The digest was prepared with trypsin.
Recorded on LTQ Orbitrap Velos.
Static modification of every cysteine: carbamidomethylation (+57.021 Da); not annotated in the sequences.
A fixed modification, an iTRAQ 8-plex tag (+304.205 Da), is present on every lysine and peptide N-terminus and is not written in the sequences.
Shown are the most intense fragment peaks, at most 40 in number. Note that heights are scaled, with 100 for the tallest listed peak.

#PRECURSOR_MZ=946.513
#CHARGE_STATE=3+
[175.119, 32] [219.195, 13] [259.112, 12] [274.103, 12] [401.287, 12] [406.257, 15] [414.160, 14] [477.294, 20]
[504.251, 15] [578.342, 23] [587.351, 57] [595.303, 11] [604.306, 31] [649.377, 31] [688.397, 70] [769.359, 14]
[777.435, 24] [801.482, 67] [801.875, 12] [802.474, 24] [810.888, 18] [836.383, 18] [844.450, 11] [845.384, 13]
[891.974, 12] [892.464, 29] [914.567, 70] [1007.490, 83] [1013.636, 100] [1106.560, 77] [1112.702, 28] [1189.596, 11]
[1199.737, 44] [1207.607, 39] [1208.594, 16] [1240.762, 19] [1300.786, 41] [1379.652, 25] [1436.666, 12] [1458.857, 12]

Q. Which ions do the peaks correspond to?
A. 175.119 (y1+), 401.287 (y3+), 587.351 (y5+), 688.397 (y6+), 801.482 (y7+), 914.567 (y8+), 1013.636 (y9+), 1112.702 (y10+), 1199.737 (y11+), 1300.786 (y12+), 1458.857 (y14+), 406.257 (b1+), 477.294 (b2+), 578.342 (b3+), 649.377 (b4+), 777.435 (b5+), 892.464 (b6+), 1007.490 (b7+), 1106.560 (b8+), 1207.607 (b9+), 1379.652 (b11+), 1436.666 (b12+), 1189.596 (b9-H2O+), 274.103 (int. TGD)

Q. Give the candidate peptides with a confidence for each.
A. TATAQDDVTGDGTTSVVLLTGELLR (prob. 0.99)

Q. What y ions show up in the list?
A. y1, y3, y5, y6, y7, y8, y9, y10, y11, y12 and y14.

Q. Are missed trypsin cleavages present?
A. Zero.

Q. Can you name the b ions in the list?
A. b1, b2, b3, b4, b5, b6, b7, b8, b9, b11 and b12.

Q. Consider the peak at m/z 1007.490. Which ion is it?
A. mz=1007.490; ion=b7+; description=the first 7 residues (TATAQDD), charge 1+